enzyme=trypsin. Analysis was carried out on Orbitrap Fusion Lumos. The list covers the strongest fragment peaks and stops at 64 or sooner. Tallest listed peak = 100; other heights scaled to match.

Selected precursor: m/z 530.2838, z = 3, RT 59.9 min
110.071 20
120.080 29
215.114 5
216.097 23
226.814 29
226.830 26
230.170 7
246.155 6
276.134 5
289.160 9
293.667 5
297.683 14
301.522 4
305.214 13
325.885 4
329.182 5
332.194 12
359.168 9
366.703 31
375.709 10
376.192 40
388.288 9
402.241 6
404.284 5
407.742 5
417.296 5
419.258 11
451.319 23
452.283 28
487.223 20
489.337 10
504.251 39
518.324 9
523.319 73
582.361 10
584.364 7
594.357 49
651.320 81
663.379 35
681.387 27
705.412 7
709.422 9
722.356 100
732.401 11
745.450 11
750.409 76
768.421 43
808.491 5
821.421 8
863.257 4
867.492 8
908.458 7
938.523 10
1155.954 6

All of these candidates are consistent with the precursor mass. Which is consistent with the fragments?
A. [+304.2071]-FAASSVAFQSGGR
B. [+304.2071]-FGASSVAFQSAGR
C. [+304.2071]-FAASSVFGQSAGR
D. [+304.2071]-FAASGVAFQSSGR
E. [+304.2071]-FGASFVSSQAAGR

A
Matched fragment ions of the b and y series: 14 for A, 1 for B, 9 for C, 5 for D and 1 for E.

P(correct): 0.99
Assigned peaks: y3 at 289.160 | y4 at 376.192 | y5 at 504.251 | y6 at 651.320 | y7 at 722.356 | y8 at 821.421 | y9 at 908.458 | b1 at 452.283 | b2 at 523.319 | b3 at 594.357 | b4 at 681.387 | b5 at 768.421 | b6 at 867.492 | b7 at 938.523 | y2-NH3 at 215.114 | y4-NH3 at 359.168 | y5-NH3 at 487.223 | b4-H2O at 663.379 | b5-H2O at 750.409 | internal QS at 216.097 | internal FQ at 276.134 | immonium F at 120.080 | cleaved tag at 305.214